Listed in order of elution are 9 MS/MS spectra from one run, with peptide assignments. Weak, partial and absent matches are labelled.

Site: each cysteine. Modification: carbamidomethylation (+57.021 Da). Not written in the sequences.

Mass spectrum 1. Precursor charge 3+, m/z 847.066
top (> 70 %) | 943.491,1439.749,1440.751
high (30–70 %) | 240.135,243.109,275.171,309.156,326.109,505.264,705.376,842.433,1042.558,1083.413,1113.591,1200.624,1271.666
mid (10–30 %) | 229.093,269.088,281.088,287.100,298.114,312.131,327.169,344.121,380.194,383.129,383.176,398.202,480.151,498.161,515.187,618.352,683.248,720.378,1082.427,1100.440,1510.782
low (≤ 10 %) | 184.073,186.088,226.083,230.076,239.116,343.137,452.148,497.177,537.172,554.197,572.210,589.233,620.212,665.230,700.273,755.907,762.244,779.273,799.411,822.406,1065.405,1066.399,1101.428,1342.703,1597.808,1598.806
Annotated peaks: 275.171: y3 +GAK, 505.264: y5 +TE, 618.352: y6 +I, 705.376: y7 +S, 842.433: y8 +H, 943.491: y9 +T, 1042.558: y10 +V, 1113.591: y11 +A, 1200.624: y12 +S, 1271.666: y13 +A, 1342.703: y14 +A, 1439.749: y15 +P, 720.378: y15++, 1510.782: y16 +A, 755.907: y16++, 1597.808: y17 +S, 799.411: y17++, 229.093: b4, 344.121: b5 +N[+0.9840], 515.187: b7 +GN, 572.210: b8 +G, 700.273: b9 +Q, 1100.440: b13, 326.109: b5-H2O, 383.129: b6-H2O, 497.177: b7-H2O, 498.161: b7-NH3, 554.197: b8-H2O, 683.248: b9-NH3, 1082.427: b13-H2O, 1083.413: b13-NH3, 186.088: int GQ, 230.076: int GGN[+0.9840], 239.116: int TH, 240.135: int APA, 243.109: int QN, 287.100: int N[+0.9840]GN, 327.169: int SAPA, 398.202: int PAASA, 1440.751: y15 isotope, 1598.806: y17 isotope
Assignment: GGGGN[+0.9840]GNGQNQSAPAASAVTHSITEGAK
Confidence in the match: 65%
Close rivals: GGGGNGN[+0.9840]GQNQSAPAASAVTHSITEGAK - 35%
Localization is not certain.

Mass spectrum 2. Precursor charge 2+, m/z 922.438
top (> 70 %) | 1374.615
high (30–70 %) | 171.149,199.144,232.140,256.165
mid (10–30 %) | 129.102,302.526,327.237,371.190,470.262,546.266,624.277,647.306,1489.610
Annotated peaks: 232.140: y2 +GR, 546.266: y5 +AQN[+0.9840], 647.306: y6 +T, 1374.615: y13, 199.144: b2 +VV, 256.165: b3 +G, 470.262: b5 +VD, 171.149: a2, 371.190: int VGVD
Assignment: VVGVDPESGDEITAQN[+0.9840]GR
Confidence in the match: 90%
Calculated monoisotopic mass: 1842.8596 Da
Intensity explained: 82%
Cleavages seen: 6 of 17

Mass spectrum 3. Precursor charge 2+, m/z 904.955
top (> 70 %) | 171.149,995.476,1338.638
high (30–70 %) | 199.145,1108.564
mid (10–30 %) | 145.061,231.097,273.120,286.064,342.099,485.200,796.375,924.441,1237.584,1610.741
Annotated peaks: 796.375: y7, 924.441: y8 +Q, 995.476: y9 +A, 1108.564: y10 +I, 1237.584: y11 +E, 1338.638: y12 +T, 1610.741: y15 +SGQ, 199.145: b2 +VV, 171.149: a2, 145.061: int SG, 231.097: int TE, 273.120: int SGQ
Assignment: VVSGQTEIAQTATEGW[+3.9949]K
Confidence in the match: 35%
Close rivals: anything else - 65%

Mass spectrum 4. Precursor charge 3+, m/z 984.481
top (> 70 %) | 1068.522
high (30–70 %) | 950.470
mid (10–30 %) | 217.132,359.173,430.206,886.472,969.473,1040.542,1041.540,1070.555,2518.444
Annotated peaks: 950.470: y10, 969.473: b8, 1068.522: b9 +V, 886.472: y10-CH4SO, 1040.542: a9, 359.173: int PFN, 430.206: int PFNA, 1041.540: a9 isotope
Assignment: DQETREPLVPFNASGTDAAPM[+15.9949]GAFAAAAK selected as M+2
Confidence in the match: 55%
Close rivals: anything else - 45%

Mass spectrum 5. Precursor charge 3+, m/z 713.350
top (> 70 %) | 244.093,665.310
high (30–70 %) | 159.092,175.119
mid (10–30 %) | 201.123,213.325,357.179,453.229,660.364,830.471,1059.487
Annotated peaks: 175.119: y1 +R, 453.229: y3 +FM, 665.310: y5 +PD, 1059.487: y8 +AWH, 244.093: b2 +DQ, 357.179: b3 +L, 159.092: immonium W
Assignment: DQLLAHGTELAWHPDFMR selected as M+1
Confidence in the match: 90%
Calculated monoisotopic mass: 2136.0211 Da
Intensity explained: 86%
Cleavages seen: 6 of 17

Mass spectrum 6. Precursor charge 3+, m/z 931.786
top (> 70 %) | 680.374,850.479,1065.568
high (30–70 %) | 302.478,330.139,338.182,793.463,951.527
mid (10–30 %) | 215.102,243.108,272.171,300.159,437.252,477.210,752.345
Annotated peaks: 338.182: y2 +YR, 437.252: y3 +V, 680.374: y6 +GSV, 793.463: y7 +L, 850.479: y8 +G, 951.527: y9 +T, 1065.568: y10 +N, 330.139: b4, 477.210: b5 +F, 215.102: int DV, 243.108: int GGQ
Assignment: SGGQFQFGQTVGGDFDVNTGLGSVVYR selected as M+1
Confidence in the match: 90%
Calculated monoisotopic mass: 2791.3202 Da
Intensity explained: 83%
Cleavages seen: 9 of 26

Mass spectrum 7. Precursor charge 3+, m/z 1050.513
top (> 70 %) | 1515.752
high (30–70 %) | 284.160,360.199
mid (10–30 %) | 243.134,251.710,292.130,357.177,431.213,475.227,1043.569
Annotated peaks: 360.199: y3 +GQR, 475.227: y4 +N[+0.9840], 1515.752: y13, 431.213: b4, 284.160: b3-H2O, 243.134: int LE, 292.130: int YQ, 357.177: int QVE
Assignment: STLEVEDEIYQVEVPMEDVVEIKN[+0.9840]GQR
Confidence in the match: 55%
Close rivals: anything else - 45%

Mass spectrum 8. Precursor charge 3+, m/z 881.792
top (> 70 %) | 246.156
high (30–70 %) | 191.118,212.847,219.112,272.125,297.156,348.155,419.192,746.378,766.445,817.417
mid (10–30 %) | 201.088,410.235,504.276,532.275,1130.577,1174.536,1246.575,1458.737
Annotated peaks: 246.156: y2 +AR, 746.378: y7, 817.417: y8 +A, 1174.536: y11 +NNE, 219.112: b2 +FA, 348.155: b3 +E, 419.192: b4 +A, 532.275: b5 +L, 191.118: a2, 201.088: int AE, 272.125: int AEA, 297.156: int PGAA
Assignment: FAEALPGAALATALVANNEAGTINDAR selected as M+2
Confidence in the match: 65%
Close rivals: FAEALPGAALATALVAN[+0.9840]NEAGTINDAR selected as M+1 - 10%; FAEALPGAALATALVANN[+0.9840]EAGTINDAR selected as M+1 - 10%
The extra dalton could be deamidation or an isotope peak.

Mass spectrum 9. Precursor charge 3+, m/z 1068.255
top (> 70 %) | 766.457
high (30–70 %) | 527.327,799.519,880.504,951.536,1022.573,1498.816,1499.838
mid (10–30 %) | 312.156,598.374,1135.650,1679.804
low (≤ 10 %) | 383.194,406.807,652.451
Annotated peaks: 527.327: y5, 598.374: y6 +A, 766.457: y8 +PA, 880.504: y9 +N, 951.536: y10 +A, 1022.573: y11 +A, 1135.650: y12 +L, 652.451: b6, 799.519: b7 +F, 1498.816: b14, 312.156: int PVD, 383.194: int PVDA
Assignment: RLVIGLFPASESVEPVDAWLAANPAAPAALR selected as M+1
Confidence in the match: 60%
Close rivals: RLVIGLFPASDSLEPVDAWLAANPAAPAALR selected as M+1 - 30%
Another sequence also explains some of the peaks.

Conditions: The material is from Microbacterium sp. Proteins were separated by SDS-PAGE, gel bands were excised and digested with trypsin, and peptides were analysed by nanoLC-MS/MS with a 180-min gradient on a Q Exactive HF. Recorded for this sample: strain: HG3. Proteolysis was carried out with trypsin. The data come from Q Exactive HF.